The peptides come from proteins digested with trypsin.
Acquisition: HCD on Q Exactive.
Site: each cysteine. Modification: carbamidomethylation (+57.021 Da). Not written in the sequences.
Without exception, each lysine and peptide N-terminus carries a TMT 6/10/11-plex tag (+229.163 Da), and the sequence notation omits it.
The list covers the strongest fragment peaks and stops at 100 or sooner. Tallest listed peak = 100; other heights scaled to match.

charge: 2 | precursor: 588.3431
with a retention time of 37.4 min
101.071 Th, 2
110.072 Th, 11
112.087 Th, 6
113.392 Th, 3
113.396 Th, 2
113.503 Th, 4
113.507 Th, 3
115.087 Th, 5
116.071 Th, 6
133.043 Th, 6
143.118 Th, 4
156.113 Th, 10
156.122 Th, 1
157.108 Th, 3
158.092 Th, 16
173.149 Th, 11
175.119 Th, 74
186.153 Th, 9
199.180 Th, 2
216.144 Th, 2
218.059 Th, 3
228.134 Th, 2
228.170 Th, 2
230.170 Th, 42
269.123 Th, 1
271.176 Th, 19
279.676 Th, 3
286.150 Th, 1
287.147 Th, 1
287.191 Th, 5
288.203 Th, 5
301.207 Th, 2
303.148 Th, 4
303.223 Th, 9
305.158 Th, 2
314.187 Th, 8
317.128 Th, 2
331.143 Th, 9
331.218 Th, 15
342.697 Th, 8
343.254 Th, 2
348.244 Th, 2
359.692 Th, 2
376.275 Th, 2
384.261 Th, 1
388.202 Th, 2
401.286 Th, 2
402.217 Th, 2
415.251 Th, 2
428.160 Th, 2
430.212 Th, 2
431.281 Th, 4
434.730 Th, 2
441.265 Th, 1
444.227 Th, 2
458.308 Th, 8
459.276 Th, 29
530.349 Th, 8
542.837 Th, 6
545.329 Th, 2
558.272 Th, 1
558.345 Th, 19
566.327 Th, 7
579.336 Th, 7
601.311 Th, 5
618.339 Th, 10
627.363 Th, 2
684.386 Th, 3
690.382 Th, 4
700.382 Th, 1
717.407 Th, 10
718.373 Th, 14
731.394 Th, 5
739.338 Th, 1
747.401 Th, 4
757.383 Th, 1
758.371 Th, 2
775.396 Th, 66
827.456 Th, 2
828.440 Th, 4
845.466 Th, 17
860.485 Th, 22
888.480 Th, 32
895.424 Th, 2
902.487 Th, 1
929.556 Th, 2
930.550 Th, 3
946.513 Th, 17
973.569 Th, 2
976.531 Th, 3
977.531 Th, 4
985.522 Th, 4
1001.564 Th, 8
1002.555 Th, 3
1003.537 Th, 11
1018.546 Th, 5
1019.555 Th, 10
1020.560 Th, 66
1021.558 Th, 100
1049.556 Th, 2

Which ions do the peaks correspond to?
y1 +R 175.119, y2 +L 288.203, y3 +I 401.286, y4 +G 458.308, y5 +C 618.339, y6 +V 717.407, y7 +Q 845.466, b1 +T 331.218, b2 +Q 459.276, b3 +V 558.345, b4 +C 718.373, b5 +G 775.396, b6 +I 888.480, b7 +L 1001.564, y1-H2O 157.108, y1-NH3 158.092, y2-NH3 271.176, y3-NH3 384.261, y5-NH3 601.311, y6-NH3 700.382, y7-NH3 828.440, b2-H2O 441.265, b5-H2O 757.383, b5-NH3 758.371, a1 303.223, a2 431.281, a3 530.349, a4 690.382, a5 747.401, a6 860.485, a7 973.569, precursor-H2O²⁺ 579.336, CG internal 218.059, QV internal 228.134, VCG internal 317.128, CGI internal 331.143, VCGI internal 430.212, CGIL internal 444.227, imm. Q 101.071, imm. R-NH3 112.087, imm. C(cam) 133.043, tag ion 230.170

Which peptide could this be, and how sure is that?
TQVCGILR, probability 0.99

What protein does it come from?
Glucose-6-phosphate 1-dehydrogenase (G6pdx, P05370), residues 10 to 17.